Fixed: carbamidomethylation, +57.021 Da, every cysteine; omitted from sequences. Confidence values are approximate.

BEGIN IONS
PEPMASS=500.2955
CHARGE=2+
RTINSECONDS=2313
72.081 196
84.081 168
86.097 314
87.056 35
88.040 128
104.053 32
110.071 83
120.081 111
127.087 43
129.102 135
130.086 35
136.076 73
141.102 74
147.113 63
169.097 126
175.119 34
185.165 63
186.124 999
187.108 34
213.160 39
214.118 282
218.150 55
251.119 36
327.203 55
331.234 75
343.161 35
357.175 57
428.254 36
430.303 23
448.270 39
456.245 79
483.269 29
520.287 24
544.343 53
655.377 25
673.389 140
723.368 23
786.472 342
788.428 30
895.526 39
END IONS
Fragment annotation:
- Imm-V, 72.081
- Imm-K-NH3, 84.081
- Imm-L/I, 86.097
- a1, 87.056
- y1-H2O, 129.102
- y1-NH3, 130.086
- y1, 147.113
- VL-CO internal, 185.165
- a2, 186.124
- VL internal, 213.160
- b2, 214.118
- y2, 218.150
- b3, 327.203
- y3, 331.234
- ENV internal, 343.161
- LEN internal, 357.175
- a4, 428.254
- y4, 430.303
- b4, 456.245
- y5, 544.343
- y6-H2O, 655.377
- y6, 673.389
- y7, 786.472
Leading candidate: NVLENVLAK
Conf.: confident, 99%
Lower-ranked matches: none found
PTMs: none
Calculated monoisotopic mass: 998.5760 Da
Mass error: +0.4 ppm
Intensity explained: 78%
Bonds covered: 7 of 8
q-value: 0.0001
Observed mass: 998.576 Da
Residues the ladder does not order: N1-V2

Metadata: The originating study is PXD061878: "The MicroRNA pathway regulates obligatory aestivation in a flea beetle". Sample organism: Psylliodes chrysocephalus. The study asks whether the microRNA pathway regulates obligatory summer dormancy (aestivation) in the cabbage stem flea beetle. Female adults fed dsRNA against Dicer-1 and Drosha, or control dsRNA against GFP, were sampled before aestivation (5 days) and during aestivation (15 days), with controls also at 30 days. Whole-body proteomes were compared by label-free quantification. Conditions of this sample: material: whole body, adult females (pool of 4). The protein sample was treated with trypsin for digestion. MS/MS on Q Exactive, fragmentation by HCD.